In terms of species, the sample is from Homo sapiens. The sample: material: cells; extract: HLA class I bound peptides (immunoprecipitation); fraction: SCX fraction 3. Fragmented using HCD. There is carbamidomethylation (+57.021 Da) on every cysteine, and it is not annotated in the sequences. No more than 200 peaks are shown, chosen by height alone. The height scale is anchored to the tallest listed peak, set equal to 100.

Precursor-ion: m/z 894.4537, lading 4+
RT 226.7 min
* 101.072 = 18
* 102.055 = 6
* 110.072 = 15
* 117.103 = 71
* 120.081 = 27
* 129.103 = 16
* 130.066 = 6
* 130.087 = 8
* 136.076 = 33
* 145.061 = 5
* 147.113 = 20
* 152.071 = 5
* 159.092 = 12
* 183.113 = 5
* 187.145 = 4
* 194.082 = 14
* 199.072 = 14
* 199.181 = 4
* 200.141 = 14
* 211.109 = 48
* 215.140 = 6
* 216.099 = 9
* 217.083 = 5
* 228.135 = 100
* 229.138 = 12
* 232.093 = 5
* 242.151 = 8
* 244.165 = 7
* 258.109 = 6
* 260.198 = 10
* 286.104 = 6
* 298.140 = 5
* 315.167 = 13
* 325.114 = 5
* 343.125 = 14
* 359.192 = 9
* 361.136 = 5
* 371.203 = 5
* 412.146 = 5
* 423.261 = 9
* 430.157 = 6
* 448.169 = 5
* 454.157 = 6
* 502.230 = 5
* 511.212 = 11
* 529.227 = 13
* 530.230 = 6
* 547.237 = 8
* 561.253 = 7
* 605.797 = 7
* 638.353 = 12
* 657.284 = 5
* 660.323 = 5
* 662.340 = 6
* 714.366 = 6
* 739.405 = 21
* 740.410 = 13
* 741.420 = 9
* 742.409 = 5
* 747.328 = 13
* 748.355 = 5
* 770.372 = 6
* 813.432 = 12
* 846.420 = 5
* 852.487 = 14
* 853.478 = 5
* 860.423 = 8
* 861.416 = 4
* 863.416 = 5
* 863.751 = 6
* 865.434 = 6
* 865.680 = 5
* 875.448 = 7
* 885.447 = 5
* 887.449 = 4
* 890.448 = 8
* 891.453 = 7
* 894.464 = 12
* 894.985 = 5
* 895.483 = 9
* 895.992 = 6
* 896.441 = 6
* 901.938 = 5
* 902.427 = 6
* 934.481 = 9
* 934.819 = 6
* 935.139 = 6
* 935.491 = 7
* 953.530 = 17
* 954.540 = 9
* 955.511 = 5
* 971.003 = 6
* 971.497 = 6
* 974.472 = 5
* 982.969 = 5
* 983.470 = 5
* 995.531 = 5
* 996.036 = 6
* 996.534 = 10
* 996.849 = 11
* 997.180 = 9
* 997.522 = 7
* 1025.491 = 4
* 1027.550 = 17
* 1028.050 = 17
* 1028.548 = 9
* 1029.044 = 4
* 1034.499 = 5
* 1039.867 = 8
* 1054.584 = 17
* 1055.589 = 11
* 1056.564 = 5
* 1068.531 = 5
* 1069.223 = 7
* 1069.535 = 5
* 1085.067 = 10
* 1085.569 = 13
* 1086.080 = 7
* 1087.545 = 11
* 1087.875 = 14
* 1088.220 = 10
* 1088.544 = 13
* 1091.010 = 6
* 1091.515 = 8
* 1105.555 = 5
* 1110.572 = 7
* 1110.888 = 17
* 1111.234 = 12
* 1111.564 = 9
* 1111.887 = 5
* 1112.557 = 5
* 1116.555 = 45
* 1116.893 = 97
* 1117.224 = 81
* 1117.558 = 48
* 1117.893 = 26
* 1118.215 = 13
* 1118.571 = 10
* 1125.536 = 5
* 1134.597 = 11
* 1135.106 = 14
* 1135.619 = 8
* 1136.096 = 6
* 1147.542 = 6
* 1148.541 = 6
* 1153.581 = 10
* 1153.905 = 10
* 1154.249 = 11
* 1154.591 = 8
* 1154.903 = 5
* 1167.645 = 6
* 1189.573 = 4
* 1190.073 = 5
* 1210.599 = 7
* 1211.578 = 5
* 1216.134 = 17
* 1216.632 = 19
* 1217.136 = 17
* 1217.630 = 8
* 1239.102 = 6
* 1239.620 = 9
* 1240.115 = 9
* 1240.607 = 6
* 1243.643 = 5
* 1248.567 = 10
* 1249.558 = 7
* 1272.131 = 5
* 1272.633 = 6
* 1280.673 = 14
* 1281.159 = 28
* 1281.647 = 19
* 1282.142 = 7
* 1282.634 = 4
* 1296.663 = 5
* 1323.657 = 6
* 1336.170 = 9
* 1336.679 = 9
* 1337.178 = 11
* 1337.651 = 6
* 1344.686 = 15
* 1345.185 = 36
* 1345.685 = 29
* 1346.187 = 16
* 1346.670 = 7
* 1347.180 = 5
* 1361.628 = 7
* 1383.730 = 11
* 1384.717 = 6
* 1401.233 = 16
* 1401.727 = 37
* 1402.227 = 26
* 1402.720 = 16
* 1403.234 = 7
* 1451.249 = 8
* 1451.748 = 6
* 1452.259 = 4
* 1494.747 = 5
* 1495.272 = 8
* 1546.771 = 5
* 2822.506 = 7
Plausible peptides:
1) VQSGSESVIQEYVDLRTHYSELTTLTSQYIK (99%)
Molecular formula: C157H248N40O55 | Backbone bonds with an ion: 22 of 30 | Precursor neutral mass: 3573.786 Da | Residues whose order the peaks leave open: V1-Q2, S5-E6, S7-V8, R16-Y19, S20-E21, S27-Q28
Interpreted peaks: 101.072: immonium Q; 102.055: immonium E; 110.072: immonium H; 129.103: y1-H2O; 130.087: y1-NH3; 136.076: immonium Y; 145.061: int. SG; 147.113: y1; 187.145: int. LT-CO; 199.072: int. SE-H2O; 200.141: a2; 211.109: b2-NH3; 215.140: int. LT; 216.099: int. QS; 217.083: int. SE; 228.135: b2; 229.138: b2 isotope; 232.093: int. SGS; 242.151: int. IQ; 258.109: int. QE; 260.198: y2; 298.140: b3-NH3; 315.167: b3; 361.136: int. SGSE; 423.261: y3; 638.353: y5; 657.284: b7-H2O; 739.405: y6; 740.410: y6 isotope; 852.487: y7; 887.449: b9; 934.481: y23 3+; 934.819: y23 3+ isotope; 953.530: y8; 954.540: y8 isotope; 971.003: y16 2+; 971.497: y16 2+ isotope; 996.534: y25 3+; 1027.550: y17 2+; 1028.050: y17 2+ isotope; 1028.548: y17 2+ 2nd isotope; 1029.044: y17 2+ 3rd isotope; 1054.584: y9; 1055.589: y9 isotope; 1068.531: y27 3+; 1085.067: y18 2+; 1085.569: y18 2+ isotope; 1086.080: y18 2+ 2nd isotope; 1087.545: y28 3+; 1087.875: y28 3+ isotope; 1116.555: y29 3+; 1116.893: y29 3+ isotope; 1117.224: y29 3+ 2nd isotope; 1117.558: y29 3+ 3rd isotope; 1134.597: y19 2+; 1135.106: y19 2+ isotope; 1167.645: y10; 1216.134: y20 2+; 1216.632: y20 2+ isotope; 1217.136: y20 2+ 2nd isotope; 1217.630: y20 2+ 3rd isotope; 1272.131: y21-NH3 2+; 1272.633: y21-NH3 2+ isotope; 1280.673: y21 2+; 1336.170: y22-NH3 2+; 1336.679: y22-NH3 2+ isotope; 1337.178: y22-NH3 2+ 2nd isotope; 1344.686: y22 2+; 1345.185: y22 2+ isotope; 1345.685: y22 2+ 2nd isotope; 1346.187: y22 2+ 3rd isotope; 1383.730: y12; 1401.233: y23 2+; 1401.727: y23 2+ isotope; 1402.227: y23 2+ 2nd isotope; 1402.720: y23 2+ 3rd isotope